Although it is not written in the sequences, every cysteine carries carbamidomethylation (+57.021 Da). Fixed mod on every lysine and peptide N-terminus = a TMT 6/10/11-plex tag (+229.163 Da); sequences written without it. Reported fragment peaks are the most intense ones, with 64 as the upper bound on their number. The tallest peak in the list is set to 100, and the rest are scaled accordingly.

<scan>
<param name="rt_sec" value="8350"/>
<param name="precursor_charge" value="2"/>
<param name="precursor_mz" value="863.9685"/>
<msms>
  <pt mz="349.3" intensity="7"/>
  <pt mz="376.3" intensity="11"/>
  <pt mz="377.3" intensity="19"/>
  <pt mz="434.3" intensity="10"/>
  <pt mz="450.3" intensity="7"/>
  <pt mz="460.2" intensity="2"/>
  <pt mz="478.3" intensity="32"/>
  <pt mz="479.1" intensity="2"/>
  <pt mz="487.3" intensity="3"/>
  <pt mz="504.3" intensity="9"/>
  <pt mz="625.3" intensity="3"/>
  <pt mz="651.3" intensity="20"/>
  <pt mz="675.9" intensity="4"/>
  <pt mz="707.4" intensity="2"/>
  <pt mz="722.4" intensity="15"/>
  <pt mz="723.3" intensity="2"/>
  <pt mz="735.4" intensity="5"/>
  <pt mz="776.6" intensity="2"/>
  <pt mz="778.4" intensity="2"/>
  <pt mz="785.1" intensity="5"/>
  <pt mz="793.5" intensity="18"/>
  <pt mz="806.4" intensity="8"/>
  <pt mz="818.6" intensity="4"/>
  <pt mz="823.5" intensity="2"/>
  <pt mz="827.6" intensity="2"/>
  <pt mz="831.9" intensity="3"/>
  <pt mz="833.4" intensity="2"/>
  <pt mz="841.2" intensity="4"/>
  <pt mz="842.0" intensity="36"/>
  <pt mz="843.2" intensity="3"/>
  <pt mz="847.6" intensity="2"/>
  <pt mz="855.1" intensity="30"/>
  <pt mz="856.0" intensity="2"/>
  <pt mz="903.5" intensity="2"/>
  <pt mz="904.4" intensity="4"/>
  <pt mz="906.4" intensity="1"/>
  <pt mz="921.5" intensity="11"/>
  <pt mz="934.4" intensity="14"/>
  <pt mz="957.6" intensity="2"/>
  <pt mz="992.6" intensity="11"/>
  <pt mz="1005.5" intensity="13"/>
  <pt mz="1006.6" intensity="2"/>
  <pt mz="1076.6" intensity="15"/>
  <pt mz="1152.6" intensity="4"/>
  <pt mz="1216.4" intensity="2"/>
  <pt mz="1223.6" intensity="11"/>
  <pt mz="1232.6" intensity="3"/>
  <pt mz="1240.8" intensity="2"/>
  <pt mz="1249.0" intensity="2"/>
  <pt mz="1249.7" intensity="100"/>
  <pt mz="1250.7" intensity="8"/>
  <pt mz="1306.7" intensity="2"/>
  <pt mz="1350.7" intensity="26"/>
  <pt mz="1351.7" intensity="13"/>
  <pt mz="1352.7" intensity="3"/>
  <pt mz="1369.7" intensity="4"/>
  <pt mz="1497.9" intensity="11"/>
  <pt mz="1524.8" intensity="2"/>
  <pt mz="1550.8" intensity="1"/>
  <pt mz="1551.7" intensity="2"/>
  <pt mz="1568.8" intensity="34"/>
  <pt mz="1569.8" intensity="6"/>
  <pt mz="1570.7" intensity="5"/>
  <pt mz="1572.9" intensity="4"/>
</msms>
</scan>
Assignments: 376.3 is y1, 504.3 is y2, 651.3 is y3, 722.4 is y4, 793.5 is y5, 921.5 is y6, 992.6 is y7, 1152.6 is y8, 1249.7 is y9, 625.3 is y9++, 1350.7 is y10, 675.9 is y10++, 377.3 is b1, 478.3 is b2, 735.4 is b4, 806.4 is b5, 934.4 is b6, 1005.5 is b7, 1076.6 is b8, 1223.6 is b9, 487.3 is y2-NH3, 904.4 is y6-NH3, 1232.6 is y9-NH3, 460.2 is b2-H2O, 349.3 is a1, 450.3 is a2, 778.4 is a5, 855.1 is precursor-H2O++, 479.1 is b2 M+1, 723.3 is y4 M+1, 1006.6 is b7 M+1, 1250.7 is y9 M+1
Top hit: FTPCAQAAFQK (0.99)
Modifications: only the fixed ones | Formula: C73[13C]8H125N17[15N]2O20S | Precursor mass error: -3.1 ppm | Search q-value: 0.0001 | Precursor neutral mass: 1725.922 Da | Residues the ladder does not order: none

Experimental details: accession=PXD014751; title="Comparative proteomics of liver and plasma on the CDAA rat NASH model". Source organism: Rattus norvegicus. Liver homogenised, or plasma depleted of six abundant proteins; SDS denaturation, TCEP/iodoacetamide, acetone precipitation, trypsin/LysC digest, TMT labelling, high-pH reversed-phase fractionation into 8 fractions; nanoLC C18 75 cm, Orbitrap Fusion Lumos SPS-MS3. Recorded for this sample: strain: Han Wistar (RjHan:WI); time: 12 weeks on diet; diet: CDAA and CSAA animals mixed in one TMT plex. Proteins were digested with trypsin. Measured on Orbitrap Fusion Lumos (CID). The fragment scans are low resolution (about ±0.5 m/z).